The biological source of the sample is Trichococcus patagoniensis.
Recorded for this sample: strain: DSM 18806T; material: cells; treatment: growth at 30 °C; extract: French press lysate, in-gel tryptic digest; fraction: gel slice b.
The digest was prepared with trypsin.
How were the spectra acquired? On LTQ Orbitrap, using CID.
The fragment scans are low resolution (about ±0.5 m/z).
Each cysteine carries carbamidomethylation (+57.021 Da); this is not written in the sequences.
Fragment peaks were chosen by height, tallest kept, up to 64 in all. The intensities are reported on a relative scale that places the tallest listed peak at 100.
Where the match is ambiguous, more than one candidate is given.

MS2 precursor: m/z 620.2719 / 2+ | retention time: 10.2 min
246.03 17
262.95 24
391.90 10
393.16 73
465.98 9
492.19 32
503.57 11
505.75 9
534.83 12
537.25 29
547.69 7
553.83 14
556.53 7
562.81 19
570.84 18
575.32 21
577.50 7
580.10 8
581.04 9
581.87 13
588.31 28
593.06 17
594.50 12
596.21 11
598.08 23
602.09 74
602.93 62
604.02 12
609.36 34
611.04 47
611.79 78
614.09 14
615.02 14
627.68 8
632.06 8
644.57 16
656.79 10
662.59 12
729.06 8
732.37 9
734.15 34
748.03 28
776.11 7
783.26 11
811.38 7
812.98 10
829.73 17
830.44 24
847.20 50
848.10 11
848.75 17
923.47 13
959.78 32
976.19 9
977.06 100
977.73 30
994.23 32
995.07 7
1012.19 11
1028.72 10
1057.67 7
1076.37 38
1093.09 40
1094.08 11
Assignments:
246.03: y2
262.95: b2
391.90: b3
393.16: y3
492.19: y4
562.81: y9²⁺
602.09: b5-H2O
611.04: precursor-H2O²⁺
734.15: y6
748.03: b6
847.20: b7
848.10: b7+i
976.19: b8-H2O
977.06: y8
994.23: b8
995.07: b8+i
1093.09: b9
1094.08: b9+i
Putative peptide: DM[Oxidation]ENNQVM[Oxidation]VK
P(correct): 99%
Alternatives: none
Modified residues: oxidation on M2 and oxidation on M8
Molecular formula: C48H82N14O20S2
Mass error: +1.7 ppm
Matched intensity: 44%
Order not shown by the fragments: N5-Q6